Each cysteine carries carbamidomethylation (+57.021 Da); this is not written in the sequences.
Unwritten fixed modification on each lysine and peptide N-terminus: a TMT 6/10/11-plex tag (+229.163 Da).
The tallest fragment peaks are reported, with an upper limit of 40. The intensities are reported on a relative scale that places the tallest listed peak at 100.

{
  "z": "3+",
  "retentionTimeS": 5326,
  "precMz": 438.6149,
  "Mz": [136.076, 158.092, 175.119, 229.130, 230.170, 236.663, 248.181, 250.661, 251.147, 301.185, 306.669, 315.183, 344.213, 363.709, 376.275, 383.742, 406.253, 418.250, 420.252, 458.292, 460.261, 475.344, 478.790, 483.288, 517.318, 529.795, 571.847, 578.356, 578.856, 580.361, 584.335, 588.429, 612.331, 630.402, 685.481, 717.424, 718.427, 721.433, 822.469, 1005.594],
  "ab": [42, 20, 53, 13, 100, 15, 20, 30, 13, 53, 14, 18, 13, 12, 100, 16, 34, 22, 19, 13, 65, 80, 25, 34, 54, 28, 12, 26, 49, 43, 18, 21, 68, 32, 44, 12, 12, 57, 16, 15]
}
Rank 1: NREPLVK - 0.99
Modified residues: only the fixed ones
Calculated monoisotopic mass: 1312.8233 Da
Cleavages seen: 6 of 6
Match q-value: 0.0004
Species: Homo sapiens
Precursor neutral mass: 1312.823 Da
Annotated peaks:
230.17 → tag ion
376.28 → y(1)
475.34 → y(2)
612.33 → b(3)-NH3
685.48 → y(4)
483.29 → b(2)-NH3
250.66 → b(2)(2+)
588.43 → y(3)
420.25 → b(5)(2+)
315.18 → b(3)(2+)
822.47 → b(5)-NH3
306.67 → b(3)-NH3(2+)
344.21 → b(1)
363.71 → b(4)(2+)

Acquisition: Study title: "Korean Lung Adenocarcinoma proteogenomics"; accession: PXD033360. Organism(s): Homo sapiens. Sample conditions: material: lung tissue; clinical group: never-smoker lung adenocarcinoma without EGFR or ALK alteration; extract: tryptic peptides, high-pH reversed-phase fraction, global proteome; fraction: 20. Protein digestion was performed with trypsin. Acquisition: HCD on Q Exactive.